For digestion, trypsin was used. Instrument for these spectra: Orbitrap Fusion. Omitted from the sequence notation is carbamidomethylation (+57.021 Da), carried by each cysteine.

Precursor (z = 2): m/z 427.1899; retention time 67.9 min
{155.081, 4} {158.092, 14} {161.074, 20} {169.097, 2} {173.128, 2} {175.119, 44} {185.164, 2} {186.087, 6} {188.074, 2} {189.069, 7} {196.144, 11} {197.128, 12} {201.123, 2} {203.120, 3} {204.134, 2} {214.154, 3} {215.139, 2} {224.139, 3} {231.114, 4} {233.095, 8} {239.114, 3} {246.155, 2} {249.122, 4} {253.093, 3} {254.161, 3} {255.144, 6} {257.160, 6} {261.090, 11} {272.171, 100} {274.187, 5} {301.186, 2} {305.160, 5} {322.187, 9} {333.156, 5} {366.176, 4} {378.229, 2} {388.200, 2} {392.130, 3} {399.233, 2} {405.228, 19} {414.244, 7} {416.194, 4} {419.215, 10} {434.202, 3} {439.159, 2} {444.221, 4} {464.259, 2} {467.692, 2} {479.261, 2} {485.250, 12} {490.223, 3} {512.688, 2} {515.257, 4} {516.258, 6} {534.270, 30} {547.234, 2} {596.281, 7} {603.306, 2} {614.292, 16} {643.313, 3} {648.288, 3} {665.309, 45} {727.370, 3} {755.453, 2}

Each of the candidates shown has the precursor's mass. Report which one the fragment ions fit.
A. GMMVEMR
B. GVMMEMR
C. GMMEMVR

The answer is GMMEMVR, option C.

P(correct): 0.99
Identified fragments: y1-NH3 at 158.092, a2 at 161.074, y1 at 175.119, b2 at 189.069, y2-NH3 at 257.160, y2 at 274.187, y5^2+ at 333.156, y3-NH3 at 388.200, MME internal at 392.130, y3 at 405.228, y4-H2O at 516.258, y4 at 534.270, y5-NH3 at 648.288, y5 at 665.309
Further peaks fit a co-eluting peptide: AIHAAAQALVAAAKPAAR (4+, m/z 426.00): y2 at 246.155, b3 at 322.187, y4 at 414.244, b5 at 464.259, y8 at 755.453